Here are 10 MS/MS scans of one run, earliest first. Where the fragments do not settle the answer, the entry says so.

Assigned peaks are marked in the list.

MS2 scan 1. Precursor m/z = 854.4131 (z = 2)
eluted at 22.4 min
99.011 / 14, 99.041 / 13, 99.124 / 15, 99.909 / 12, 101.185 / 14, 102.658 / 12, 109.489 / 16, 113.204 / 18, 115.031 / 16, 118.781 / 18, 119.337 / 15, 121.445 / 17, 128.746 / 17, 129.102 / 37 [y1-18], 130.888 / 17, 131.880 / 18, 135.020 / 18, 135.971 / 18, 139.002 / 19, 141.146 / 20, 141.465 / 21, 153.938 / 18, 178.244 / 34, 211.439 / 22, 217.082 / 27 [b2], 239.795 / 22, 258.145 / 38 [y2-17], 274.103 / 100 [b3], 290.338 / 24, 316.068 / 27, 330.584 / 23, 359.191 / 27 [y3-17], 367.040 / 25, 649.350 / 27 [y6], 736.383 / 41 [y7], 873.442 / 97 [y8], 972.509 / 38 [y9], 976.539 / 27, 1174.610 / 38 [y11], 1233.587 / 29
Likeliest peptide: TDGLM(ox)TTVHSTTATQK
Reliability: probable
Runners-up: none close
Backbone bonds with an ion: 7 of 15 | Measured neutral mass: 1706.812 Da

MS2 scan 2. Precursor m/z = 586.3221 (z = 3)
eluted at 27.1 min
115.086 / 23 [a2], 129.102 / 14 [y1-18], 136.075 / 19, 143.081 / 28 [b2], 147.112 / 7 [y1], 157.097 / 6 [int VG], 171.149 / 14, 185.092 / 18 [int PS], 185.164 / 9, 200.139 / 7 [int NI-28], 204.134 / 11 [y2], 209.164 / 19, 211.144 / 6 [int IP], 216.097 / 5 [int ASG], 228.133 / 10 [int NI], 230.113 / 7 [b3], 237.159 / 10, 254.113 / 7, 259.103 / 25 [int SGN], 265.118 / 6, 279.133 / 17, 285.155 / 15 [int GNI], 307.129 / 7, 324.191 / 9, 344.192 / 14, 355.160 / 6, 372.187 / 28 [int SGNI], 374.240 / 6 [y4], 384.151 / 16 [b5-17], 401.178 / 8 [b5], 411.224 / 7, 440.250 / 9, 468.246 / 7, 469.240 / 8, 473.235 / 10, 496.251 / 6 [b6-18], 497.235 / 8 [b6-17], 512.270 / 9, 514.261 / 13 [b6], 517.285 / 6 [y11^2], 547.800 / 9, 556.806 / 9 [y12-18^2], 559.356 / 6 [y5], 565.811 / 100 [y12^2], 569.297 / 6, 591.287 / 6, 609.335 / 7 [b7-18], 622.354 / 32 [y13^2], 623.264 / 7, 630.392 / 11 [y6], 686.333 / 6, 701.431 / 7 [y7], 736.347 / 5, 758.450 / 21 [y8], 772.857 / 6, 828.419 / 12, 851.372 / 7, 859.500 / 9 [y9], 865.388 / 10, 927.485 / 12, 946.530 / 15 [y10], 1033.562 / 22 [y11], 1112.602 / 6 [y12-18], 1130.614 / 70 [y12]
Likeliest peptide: AASGNIIPSSTGAAK(cam)AVGK
Reliability: probable
Runners-up: none close
Backbone bonds with an ion: 15 of 18 | Measured neutral mass: 1755.944 Da

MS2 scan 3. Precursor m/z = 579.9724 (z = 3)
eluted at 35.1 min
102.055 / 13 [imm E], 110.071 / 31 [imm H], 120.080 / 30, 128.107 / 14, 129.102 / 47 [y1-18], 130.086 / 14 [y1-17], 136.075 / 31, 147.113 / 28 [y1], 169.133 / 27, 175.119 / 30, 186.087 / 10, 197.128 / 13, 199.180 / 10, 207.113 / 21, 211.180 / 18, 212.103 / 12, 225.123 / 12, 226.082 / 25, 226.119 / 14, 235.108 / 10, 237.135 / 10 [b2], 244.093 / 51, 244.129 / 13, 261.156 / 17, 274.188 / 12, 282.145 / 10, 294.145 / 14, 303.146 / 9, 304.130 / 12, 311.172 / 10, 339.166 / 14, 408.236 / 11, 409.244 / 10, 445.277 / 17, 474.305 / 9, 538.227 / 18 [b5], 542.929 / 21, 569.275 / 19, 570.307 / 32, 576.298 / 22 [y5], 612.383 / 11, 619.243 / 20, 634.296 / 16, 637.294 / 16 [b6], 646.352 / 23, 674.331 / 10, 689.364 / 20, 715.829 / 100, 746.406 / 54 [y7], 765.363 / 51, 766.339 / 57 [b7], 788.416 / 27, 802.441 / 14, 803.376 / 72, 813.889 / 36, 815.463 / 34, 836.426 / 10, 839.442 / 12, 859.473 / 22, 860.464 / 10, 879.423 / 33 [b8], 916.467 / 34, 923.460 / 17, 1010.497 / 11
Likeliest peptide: HVGDEVELLGLGEDKK
Reliability: confident
Runners-up: none close
Backbone bonds with an ion: 8 of 15 | Protein: Elongation factor Tu (tuf, A0A2G9IHV0) | Location: 239-254 | Measured neutral mass: 1736.895 Da

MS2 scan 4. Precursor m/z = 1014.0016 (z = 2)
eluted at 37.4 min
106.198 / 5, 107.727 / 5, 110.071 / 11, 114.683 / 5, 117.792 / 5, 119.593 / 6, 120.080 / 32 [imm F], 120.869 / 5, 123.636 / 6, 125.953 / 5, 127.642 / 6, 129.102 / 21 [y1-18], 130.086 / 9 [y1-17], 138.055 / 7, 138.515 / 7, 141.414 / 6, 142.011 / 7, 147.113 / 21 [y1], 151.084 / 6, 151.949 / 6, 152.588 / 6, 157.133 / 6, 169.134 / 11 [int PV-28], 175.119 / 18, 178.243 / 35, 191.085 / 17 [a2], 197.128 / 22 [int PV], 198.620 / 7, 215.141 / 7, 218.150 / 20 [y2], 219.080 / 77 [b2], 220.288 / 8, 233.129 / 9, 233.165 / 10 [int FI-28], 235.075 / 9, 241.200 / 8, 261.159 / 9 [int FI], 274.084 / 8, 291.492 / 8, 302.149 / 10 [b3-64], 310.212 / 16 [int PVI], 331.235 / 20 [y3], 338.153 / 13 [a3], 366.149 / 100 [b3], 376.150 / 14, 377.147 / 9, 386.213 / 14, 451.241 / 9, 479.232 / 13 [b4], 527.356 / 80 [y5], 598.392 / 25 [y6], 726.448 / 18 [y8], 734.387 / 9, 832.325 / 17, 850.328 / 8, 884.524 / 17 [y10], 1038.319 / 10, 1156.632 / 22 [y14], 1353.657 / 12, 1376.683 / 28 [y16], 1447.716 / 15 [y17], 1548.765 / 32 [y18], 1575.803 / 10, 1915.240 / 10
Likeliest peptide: M(ox)AFITAGM(diox)GGGTGTGAAPVIAK
Reliability: probable
Runners-up: none close
Backbone bonds with an ion: 13 of 21 | Protein: Cell division protein FtsZ (ftsZ, A0A1P8JI24) | Location: 104-125 | Measured neutral mass: 2025.989 Da

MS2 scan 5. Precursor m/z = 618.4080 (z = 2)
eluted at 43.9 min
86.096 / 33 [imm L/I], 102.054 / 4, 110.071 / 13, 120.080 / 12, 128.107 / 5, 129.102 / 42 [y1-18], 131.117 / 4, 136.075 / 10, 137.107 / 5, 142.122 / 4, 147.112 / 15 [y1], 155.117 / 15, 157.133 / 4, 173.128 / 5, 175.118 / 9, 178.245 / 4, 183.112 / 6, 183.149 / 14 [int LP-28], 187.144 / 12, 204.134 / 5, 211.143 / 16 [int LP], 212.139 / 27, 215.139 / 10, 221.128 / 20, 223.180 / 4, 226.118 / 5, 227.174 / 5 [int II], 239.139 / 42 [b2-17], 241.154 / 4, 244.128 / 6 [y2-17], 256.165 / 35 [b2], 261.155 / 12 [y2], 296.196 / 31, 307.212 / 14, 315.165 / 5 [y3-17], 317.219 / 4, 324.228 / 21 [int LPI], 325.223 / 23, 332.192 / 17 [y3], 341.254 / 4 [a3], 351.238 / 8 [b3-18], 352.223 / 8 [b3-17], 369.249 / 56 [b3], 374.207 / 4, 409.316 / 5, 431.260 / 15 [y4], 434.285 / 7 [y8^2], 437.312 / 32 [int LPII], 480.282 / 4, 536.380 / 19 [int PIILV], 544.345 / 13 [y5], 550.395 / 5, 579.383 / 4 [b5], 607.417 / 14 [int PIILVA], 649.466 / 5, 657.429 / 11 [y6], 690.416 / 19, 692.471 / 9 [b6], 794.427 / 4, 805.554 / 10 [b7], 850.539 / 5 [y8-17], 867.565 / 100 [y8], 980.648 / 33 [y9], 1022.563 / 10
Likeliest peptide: (+26)-TKLPIILVANK
Reliability: probable
Runners-up: none close
Backbone bonds with an ion: 8 of 10 | Protein: GTPase Der (der, A0A0S3ULG1) | Location: 110-120 | Measured neutral mass: 1234.801 Da

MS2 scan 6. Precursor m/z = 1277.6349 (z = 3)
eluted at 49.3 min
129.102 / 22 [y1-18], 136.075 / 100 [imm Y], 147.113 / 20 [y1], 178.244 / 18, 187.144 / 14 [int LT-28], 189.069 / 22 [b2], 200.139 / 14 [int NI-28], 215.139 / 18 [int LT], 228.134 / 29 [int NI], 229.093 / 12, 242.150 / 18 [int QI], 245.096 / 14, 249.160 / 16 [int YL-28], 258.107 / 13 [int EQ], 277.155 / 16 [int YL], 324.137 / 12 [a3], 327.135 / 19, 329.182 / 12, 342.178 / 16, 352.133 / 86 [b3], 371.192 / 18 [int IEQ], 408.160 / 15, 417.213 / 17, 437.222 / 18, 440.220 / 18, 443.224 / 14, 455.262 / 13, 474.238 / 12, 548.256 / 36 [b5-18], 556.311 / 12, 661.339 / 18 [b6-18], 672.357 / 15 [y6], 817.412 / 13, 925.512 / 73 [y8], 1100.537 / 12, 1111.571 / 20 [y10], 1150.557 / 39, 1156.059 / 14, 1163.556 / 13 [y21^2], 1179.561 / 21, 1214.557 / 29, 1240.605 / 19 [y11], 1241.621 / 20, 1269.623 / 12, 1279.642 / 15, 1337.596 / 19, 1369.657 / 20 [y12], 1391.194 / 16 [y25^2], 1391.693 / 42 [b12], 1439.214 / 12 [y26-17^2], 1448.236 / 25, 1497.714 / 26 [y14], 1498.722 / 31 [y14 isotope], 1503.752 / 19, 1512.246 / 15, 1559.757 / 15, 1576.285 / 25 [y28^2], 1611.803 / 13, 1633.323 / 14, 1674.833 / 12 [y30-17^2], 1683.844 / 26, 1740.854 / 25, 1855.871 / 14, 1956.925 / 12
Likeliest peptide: MGYLTIEQIN(deam)NILQNKTDELGAEEGEPRPADIEK as its M+1 isotope
Reliability: likely
Runners-up: MGYLTIEQINN(deam)ILQNKTDELGAEEGEPRPADIEK as its M+1 isotope (unlikely); MGYLTIEQ(deam)INNILQNKTDELGAEEGEPRPADIEK as its M+1 isotope (unlikely)
Measured neutral mass: 3829.883 Da (M+1 peak)

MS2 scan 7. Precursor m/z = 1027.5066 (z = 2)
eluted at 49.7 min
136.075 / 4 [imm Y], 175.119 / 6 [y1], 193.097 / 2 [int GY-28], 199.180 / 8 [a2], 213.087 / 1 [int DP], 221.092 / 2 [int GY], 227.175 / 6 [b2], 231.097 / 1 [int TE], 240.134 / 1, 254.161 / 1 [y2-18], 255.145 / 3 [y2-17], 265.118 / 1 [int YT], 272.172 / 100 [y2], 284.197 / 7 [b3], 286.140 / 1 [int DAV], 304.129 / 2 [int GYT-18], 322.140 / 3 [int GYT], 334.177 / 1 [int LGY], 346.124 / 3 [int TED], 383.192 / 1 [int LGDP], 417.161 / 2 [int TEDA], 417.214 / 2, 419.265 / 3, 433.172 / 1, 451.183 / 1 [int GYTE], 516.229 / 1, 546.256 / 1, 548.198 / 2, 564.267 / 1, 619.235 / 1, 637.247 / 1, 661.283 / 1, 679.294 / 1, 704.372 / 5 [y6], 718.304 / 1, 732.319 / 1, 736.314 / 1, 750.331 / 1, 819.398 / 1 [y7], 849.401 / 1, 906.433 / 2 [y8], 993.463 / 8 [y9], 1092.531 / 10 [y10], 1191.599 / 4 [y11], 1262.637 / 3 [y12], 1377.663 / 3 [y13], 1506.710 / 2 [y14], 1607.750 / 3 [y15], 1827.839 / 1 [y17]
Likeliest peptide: ILGYTEDAVVSSDFLGDPR
Reliability: confident
Runners-up: none close
Backbone bonds with an ion: 14 of 18 | Measured neutral mass: 2052.999 Da

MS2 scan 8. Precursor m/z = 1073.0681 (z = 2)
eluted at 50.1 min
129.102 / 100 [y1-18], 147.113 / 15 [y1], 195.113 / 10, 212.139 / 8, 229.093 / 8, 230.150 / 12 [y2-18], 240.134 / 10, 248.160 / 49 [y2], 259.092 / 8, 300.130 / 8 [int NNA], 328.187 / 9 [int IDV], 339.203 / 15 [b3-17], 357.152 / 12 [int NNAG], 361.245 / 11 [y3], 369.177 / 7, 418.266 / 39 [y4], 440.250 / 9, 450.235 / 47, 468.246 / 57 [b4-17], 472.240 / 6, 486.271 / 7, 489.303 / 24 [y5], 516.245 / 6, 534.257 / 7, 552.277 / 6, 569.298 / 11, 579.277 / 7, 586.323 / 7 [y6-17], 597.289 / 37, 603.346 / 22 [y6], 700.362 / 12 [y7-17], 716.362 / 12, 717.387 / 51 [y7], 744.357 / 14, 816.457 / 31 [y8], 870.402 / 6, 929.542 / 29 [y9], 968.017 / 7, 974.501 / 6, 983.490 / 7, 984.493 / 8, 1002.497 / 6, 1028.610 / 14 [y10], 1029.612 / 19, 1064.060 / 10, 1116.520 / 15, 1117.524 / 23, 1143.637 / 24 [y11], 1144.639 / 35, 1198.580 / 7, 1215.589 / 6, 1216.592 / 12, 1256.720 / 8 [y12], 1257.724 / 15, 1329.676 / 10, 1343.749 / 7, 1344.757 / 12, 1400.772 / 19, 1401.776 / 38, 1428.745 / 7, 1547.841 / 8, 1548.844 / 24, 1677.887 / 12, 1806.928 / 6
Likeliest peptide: QVKEE(me)FGGIDVLVNNAGITK
Reliability: likely
Runners-up: QVKE(me)EFGGIDVLVNNAGITK (unlikely)
The doubt is over which residue is modified.
Measured neutral mass: 2144.122 Da

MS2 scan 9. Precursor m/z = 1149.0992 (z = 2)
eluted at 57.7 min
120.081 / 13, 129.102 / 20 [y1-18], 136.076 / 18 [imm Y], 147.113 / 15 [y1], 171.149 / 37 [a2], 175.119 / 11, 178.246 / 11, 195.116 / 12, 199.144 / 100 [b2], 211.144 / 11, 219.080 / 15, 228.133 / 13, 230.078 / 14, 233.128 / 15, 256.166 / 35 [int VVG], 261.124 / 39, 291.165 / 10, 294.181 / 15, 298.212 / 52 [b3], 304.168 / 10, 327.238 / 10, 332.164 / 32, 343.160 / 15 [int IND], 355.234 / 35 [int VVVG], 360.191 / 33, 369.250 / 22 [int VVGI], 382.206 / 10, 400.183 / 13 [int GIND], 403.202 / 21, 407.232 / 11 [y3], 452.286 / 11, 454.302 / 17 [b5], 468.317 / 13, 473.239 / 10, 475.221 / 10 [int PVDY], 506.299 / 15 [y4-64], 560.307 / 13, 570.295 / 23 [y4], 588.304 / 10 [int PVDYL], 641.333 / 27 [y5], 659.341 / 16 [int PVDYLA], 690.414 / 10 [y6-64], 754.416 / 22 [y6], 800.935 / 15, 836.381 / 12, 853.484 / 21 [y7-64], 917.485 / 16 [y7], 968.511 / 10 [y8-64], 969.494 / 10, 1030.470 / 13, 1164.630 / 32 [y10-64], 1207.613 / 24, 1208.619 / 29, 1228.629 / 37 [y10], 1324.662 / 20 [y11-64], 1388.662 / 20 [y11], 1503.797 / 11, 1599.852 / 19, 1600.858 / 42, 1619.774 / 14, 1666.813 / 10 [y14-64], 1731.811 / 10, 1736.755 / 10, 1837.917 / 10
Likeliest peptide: VVVVGINDLC(cam)PVDYLAYM(ox)LK
Reliability: confident
Runners-up: none close
Backbone bonds with an ion: 11 of 19 | Measured neutral mass: 2296.184 Da

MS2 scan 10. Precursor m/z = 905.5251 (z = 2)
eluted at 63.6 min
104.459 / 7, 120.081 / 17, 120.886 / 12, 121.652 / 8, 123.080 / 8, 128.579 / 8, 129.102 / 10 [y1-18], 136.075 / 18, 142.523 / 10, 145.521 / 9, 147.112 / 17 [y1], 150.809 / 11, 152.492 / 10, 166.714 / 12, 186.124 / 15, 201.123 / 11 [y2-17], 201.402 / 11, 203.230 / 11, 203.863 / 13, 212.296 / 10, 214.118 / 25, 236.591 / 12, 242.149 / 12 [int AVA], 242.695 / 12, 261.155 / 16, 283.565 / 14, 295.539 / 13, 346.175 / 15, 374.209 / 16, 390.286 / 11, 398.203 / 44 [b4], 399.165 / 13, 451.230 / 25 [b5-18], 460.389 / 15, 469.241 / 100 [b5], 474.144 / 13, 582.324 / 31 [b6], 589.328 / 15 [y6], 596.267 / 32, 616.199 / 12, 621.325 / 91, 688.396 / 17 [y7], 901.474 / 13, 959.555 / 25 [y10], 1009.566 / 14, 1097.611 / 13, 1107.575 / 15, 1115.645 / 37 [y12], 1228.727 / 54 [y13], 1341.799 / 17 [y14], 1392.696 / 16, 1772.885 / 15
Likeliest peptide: (ac)-LGANAILGVSLAVAQTAAK
Reliability: unlikely
Runners-up: none close
Measured neutral mass: 1809.036 Da

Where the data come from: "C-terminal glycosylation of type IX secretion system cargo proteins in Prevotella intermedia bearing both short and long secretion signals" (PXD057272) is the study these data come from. Derived from Prevotella intermedia ATCC 25611 = DSM 20706. Conditions of this sample: strain: ATCC 25611; medium: brain-heart infusion and tryptic soy broth with hemin, vitamin K and cysteine; time: 24 h growth. The peptides result from digestion with trypsin. Note that the instrument was Orbitrap Fusion Lumos.